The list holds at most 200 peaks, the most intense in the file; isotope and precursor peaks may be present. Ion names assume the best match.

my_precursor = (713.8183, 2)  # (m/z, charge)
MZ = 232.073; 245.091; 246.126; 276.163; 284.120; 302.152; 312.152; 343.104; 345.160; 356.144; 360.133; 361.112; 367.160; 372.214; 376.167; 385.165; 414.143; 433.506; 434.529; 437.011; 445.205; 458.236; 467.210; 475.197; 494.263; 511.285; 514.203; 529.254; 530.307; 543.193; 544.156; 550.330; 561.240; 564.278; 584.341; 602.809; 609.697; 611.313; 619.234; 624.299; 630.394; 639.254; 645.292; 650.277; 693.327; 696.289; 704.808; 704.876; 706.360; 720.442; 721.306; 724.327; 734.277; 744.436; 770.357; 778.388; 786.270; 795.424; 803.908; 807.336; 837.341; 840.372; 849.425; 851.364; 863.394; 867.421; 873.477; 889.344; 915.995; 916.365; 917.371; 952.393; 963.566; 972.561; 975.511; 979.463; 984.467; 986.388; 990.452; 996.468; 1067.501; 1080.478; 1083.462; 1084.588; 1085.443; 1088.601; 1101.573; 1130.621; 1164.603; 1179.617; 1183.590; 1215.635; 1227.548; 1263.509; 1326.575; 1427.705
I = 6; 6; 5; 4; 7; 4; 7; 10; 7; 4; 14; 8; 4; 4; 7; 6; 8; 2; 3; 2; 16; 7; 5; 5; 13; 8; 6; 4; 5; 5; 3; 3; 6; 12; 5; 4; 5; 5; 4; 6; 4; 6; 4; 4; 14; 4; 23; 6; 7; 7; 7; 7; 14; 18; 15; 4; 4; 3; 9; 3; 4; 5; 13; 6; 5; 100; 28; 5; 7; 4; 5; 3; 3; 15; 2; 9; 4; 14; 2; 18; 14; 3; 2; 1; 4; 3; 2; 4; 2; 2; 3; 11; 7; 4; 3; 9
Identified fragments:
494.263 y4
770.357 y6 +FE
867.421 y7 +P
996.468 y8 +E
1067.501 y9 +A
1227.548 y10 +C[Carbamidomethyl]
360.133 b3 +QAC[Carbamidomethyl]
849.425 y7-H2O
343.104 b3-NH3
414.143 b4-NH3
543.193 b5-NH3
639.254 b6-H2O
916.365 b8-NH3
986.388 b9-H2O
1263.509 b11-NH3
704.808 parent-H2O^2
445.205 AEPF internal
917.371 b8-NH3 13C
Leading candidate: QAC[Carbamidomethyl]AEPFEAFEK, probability 99%
Calculated mass: 1425.6235 Da | Precursor error: -1.0 ppm | Bond coverage: 6 of 11 | Species: Mus musculus | Measured neutral mass: 1425.622 Da | Stretches of unproven order: Q1-A2, F7-E8, A9-K12

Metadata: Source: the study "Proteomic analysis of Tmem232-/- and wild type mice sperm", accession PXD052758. The origin of the sample is Mus musculus. Recorded for this sample: material: sperm from caudal epididymis; time: 8 weeks old; multiplexed genotypes: Tmem232 knockout and wild type. Cleavage enzyme: trypsin. Instrument: timsTOF Pro. The software merged each recognised isotope cluster into one peak at charge 1.